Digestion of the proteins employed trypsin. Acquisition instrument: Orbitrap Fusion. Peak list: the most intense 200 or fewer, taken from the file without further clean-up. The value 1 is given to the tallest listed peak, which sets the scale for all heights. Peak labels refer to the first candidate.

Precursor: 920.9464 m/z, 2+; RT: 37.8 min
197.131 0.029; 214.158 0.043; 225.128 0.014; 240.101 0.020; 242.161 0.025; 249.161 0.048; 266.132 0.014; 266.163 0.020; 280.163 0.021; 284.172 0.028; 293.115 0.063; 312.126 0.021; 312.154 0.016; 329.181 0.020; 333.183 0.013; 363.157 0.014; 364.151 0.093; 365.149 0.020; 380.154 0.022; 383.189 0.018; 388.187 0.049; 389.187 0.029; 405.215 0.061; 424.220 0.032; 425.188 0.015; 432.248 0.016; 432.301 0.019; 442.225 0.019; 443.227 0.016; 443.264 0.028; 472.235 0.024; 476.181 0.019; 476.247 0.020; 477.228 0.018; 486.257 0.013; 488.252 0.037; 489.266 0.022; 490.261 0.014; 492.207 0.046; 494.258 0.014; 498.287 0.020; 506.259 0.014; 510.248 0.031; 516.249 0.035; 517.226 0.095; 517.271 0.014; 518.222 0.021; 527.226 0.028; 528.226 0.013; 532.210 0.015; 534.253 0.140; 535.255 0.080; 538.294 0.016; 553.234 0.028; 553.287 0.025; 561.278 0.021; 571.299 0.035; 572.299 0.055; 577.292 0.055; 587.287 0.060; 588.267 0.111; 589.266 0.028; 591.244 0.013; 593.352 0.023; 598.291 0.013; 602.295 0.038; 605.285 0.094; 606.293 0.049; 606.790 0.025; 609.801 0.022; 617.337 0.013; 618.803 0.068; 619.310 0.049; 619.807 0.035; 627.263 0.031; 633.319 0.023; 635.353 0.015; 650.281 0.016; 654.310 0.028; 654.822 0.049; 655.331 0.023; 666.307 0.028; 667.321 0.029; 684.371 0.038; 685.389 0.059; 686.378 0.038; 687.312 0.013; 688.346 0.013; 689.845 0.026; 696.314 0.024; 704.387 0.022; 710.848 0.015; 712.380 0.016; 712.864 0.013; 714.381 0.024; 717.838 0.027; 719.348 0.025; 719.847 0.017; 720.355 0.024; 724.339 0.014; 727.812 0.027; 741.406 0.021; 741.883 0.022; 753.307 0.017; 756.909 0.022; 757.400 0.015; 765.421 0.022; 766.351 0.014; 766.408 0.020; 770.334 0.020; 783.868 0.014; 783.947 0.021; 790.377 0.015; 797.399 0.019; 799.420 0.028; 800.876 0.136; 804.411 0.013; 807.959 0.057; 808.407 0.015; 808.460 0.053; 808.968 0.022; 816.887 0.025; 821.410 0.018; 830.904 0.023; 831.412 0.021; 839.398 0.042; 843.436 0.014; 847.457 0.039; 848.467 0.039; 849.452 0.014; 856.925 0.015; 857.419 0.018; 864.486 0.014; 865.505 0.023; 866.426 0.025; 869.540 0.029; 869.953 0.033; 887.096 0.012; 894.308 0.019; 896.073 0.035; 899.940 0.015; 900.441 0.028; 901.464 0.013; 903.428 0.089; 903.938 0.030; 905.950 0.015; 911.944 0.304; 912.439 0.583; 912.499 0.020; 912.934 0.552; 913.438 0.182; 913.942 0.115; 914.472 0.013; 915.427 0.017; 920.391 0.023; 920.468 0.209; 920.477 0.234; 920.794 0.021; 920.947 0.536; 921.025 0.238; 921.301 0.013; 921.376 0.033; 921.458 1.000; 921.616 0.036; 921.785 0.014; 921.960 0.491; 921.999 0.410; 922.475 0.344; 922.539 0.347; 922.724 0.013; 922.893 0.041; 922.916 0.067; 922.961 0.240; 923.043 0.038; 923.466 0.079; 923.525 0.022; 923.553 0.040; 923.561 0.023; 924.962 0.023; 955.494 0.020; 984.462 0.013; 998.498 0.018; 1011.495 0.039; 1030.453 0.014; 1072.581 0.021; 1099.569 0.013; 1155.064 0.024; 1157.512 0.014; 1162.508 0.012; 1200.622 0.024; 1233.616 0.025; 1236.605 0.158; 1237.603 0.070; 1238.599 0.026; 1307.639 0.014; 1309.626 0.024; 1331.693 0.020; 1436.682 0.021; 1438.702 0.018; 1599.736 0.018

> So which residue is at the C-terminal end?
Lysine (K)

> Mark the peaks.
284.17 → y2 +HK
571.30 → y4 +WT
684.37 → y5 +L
847.46 → y6 +Y
1236.61 → y9 +PEY
618.80 → y9^2
1307.64 → y10 +A
1436.68 → y11 +E
1599.74 → y12 +Y
856.93 → y13^2 +I
405.22 → b3 +QIY
534.25 → b4 +E
605.29 → b5 +A
1157.51 → b9
266.16 → y2-H2O
553.29 → y4-H2O
561.28 → y8-H2O^2
609.80 → y9-H2O^2
388.19 → b3-NH3
516.25 → b4-H2O
517.23 → b4-NH3
587.29 → b5-H2O
588.27 → b5-NH3
839.40 → b13-NH3^2
214.16 → a2
506.26 → a4
911.94 → precursor-H2O^2
912.44 → precursor-NH3^2
920.95 → precursor^2
293.12 → internal-YE
364.15 → internal-YEA
535.26 → b4 iso1
589.27 → b5-NH3 iso1
606.29 → b5 iso1
619.31 → y9^2 iso1
619.81 → y9^2 iso2
848.47 → y6 iso1
857.42 → y13^2 iso1
912.93 → precursor-NH3^2 iso1
913.44 → precursor-NH3^2 iso2
913.94 → precursor-NH3^2 iso3
1237.60 → y9 iso1
1238.60 → y9 iso2

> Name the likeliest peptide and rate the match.
QIYEAPEYYLWTHK
Est. probability: 99%

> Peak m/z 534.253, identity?
The identity of the m/z 534.253 peak is b4: the first 4 residues (QIYE), charge 1+.

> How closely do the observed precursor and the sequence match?
From the calculated m/z, 920.9489, an error of -2.7 ppm follows.